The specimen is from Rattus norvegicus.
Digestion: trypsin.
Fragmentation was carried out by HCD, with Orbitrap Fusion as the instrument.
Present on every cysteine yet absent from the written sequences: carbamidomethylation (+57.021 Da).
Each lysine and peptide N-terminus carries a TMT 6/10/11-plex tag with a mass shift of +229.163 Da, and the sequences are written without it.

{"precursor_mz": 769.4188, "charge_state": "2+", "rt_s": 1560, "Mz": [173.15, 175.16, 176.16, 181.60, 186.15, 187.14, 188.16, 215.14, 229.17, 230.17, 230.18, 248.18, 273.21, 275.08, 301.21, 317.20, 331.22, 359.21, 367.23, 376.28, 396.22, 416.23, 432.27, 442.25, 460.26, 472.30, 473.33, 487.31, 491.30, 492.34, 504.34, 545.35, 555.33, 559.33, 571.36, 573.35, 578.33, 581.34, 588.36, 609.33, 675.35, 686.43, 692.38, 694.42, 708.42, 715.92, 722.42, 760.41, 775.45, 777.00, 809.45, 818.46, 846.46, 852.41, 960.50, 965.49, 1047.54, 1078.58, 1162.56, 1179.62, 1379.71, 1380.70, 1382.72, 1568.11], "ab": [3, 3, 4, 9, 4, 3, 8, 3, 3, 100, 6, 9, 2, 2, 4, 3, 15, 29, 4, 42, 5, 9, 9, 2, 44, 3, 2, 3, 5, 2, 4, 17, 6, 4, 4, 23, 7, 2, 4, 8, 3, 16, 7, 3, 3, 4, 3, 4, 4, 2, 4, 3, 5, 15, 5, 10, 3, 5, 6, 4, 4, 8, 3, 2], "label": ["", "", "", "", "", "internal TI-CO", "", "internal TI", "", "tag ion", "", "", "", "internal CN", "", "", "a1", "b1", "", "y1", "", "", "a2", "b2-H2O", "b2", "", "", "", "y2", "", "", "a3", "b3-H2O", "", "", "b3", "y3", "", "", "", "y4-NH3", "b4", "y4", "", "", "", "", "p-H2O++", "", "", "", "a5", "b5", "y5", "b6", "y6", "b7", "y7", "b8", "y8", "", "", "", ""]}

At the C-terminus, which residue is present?
Lysine [K].

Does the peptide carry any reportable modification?
No reportable modification.

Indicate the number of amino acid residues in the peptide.
Its length is 9 residues.

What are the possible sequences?
ETILCNSDK
Estimated probability: 0.99
Lower-ranked matches: none

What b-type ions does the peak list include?
b1, b2, b3, b4, b5, b6, b7 and b8.

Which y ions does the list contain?
y1, y2, y3, y4, y5, y6, y7 and y8.